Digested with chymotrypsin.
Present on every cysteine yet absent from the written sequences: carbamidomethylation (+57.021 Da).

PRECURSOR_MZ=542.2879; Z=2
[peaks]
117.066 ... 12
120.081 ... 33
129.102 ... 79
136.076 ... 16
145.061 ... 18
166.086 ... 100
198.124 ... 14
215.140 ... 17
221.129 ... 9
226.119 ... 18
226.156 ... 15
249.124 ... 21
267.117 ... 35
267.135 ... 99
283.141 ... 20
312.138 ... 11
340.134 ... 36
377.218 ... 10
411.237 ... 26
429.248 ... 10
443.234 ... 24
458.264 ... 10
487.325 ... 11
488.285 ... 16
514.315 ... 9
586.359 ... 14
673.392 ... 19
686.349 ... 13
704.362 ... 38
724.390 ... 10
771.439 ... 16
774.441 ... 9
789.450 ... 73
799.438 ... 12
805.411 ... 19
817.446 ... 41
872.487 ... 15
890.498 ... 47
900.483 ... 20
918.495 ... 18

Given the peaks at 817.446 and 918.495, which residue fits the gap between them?
Subtraction gives 101.049, which matches the residue mass of threonine (T) (101.048).

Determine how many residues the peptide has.
Its length is 10 residues.

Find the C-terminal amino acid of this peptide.
It is phenylalanine (F).

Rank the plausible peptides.
1. GSSKKSEITF (very strong)

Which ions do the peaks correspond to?
a2 117.066
immonium F 120.081
b2 145.061
y1 166.086
int(IT) 215.140
y2-H2O 249.124
y2 267.135
int(KSEI) 458.264
b5 488.285
b7-H2O 686.349
b7 704.362
y6 724.390
a8 789.450
b8-H2O 799.438
b8 817.446
a9 890.498
b9-H2O 900.483
b9 918.495

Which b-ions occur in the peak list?
b2, b5, b7, b8 and b9.

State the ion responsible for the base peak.
The ion y1 accounts for m/z 166.086: the last residue (F), charge 1+.

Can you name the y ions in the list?
y1, y2 and y6.